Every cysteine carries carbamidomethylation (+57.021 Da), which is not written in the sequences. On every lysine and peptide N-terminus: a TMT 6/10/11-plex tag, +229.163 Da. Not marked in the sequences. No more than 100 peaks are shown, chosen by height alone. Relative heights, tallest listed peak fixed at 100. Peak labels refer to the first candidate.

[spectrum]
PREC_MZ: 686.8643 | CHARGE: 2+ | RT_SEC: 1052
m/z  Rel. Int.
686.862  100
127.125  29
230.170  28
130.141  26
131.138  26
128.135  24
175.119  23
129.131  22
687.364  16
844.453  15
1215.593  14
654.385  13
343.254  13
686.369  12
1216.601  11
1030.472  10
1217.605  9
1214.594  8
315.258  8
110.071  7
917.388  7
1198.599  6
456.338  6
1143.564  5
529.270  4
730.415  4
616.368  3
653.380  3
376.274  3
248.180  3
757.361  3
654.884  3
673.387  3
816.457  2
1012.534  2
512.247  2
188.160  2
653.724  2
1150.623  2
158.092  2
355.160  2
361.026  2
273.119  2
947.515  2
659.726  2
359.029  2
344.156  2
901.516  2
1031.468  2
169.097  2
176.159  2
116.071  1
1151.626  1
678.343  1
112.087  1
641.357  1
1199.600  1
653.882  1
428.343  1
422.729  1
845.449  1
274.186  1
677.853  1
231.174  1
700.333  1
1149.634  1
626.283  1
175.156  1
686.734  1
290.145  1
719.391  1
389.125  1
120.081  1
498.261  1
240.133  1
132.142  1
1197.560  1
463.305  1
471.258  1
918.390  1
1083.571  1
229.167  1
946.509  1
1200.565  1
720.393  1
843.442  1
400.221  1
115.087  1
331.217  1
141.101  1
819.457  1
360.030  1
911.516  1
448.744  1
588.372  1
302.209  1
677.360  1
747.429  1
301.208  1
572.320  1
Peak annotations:
m/z 686.86: parent 2+
m/z 127.13: tag reporter
m/z 230.17: cleaved tag
m/z 130.14: tag reporter
m/z 131.14: tag reporter
m/z 128.14: tag reporter
m/z 175.12: y1
m/z 129.13: tag reporter
m/z 687.36: parent 2+ isotope
m/z 844.45: b6
m/z 343.25: b1
m/z 1030.47: y10
m/z 315.26: a1
m/z 917.39: y9
m/z 1198.60: b10
m/z 456.34: b2
m/z 529.27: y5
m/z 730.42: b5
m/z 616.37: b3
m/z 757.36: y8
m/z 673.39: b4
m/z 816.46: a6
m/z 1012.53: b8
m/z 512.25: y5-NH3
m/z 158.09: y1-NH3
m/z 355.16: PAAD internal
m/z 273.12: y2-NH3
m/z 344.16: y3-NH3
m/z 1031.47: y10 isotope
m/z 169.10: PA internal
m/z 678.34: parent-NH3 2+
m/z 112.09: immonium R-NH3
m/z 1199.60: b10 isotope
m/z 428.34: a2
m/z 845.45: b6 isotope
m/z 677.85: parent-H2O 2+
m/z 231.17: cleaved tag isotope
m/z 700.33: y7
m/z 626.28: y6-NH3
m/z 290.15: y2
m/z 389.13: CGGN internal
m/z 240.13: PAA internal
m/z 132.14: tag reporter isotope
m/z 918.39: y9 isotope
m/z 1083.57: b9
m/z 141.10: PA-CO internal
m/z 588.37: a3
ID: LLCGGNPAADR (99%)
Modified residues: only the fixed ones | Calculated mass: 1371.7132 Da | Intensity explained: 75% | Bonds covered: 9 of 10 | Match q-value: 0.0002 | From protein: aldehyde dehydrogenase (NAD(+)) (ALDH2, A0A8V1ABW8) | Neutral mass: 1371.714 Da

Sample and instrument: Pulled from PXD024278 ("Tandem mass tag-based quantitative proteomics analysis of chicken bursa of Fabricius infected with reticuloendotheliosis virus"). The sample under study is from Gallus gallus. Sample conditions: strain: specific-pathogen-free chicken; material: bursa of Fabricius; fraction: 5. The proteins underwent trypsin digestion. The measurements used Q Exactive Plus as the mass spectrometer and HCD for fragmentation.